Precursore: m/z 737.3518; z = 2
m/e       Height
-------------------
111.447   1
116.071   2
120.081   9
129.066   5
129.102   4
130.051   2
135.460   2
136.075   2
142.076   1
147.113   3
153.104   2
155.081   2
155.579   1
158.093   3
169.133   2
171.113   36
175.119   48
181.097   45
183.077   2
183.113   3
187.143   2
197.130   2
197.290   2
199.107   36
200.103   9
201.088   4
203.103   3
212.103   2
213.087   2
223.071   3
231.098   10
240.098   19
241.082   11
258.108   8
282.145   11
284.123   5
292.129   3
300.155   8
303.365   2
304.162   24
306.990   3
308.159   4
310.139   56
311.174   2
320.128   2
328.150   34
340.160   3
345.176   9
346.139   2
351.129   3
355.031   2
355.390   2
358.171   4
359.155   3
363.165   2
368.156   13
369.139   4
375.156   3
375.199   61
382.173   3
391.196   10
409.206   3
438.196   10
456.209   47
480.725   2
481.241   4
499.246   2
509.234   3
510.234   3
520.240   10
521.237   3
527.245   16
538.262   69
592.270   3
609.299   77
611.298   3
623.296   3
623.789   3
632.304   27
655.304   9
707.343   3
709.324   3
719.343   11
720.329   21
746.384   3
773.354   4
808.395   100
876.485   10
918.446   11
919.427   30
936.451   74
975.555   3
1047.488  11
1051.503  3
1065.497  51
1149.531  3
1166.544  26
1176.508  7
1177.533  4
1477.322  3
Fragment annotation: y1+ 175.12 | y2+ 304.16 | y3+ 375.20 | y4+ 538.26 | y5+ 609.30 | y7+ 808.40 | y9+ 1065.50 | y10+ 1166.54 | y11++ 632.30 | b3+ 308.16 | b4+ 409.21 | b9+ 936.45 | y1-NH3+ 158.09 | y3-NH3+ 358.17 | y4-NH3+ 521.24 | y5-NH3+ 592.27 | y9-H2O+ 1047.49 | y11-H2O++ 623.30 | y11-NH3++ 623.79 | b4-H2O+ 391.20 | b5-H2O+ 520.24 | b7-H2O+ 719.34 | a2+ 183.11 | internal-VP-CO 169.13 | internal-PT-CO 171.11 | internal-PT-H2O 181.10 | internal-AE-H2O 183.08 | internal-VP 197.13 | internal-PT 199.11 | internal-QA 200.10 | internal-AE 201.09 | internal-TE-CO 203.10 | internal-TE-H2O 213.09 | internal-TE 231.10 | internal-EQ-H2O 240.10 | internal-EQ 258.11 | internal-PTE-H2O 310.14 | internal-PTE 328.15 | internal-TEQ 359.16 | internal-QAY 363.17 | internal-PTEQ 456.21 | internal-PTEQA 527.25 | internal-PTEQAQ 655.30 | Y immonium 136.08
Best candidate: (-17.03)-QVPTEQAQAYAER
Assignment confidence: 99%
Close rivals: n/a
Calculated mass: 1472.6896 Da
Mass error: -0.4 ppm
Matched intensity: 78%
Backbone bonds with an ion: 9 of 12
Taxon: Homo sapiens
Measured neutral mass: 1472.689 Da

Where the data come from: Biological source: Homo sapiens. The peptides result from digestion with trypsin. The experiment used HCD for fragmentation.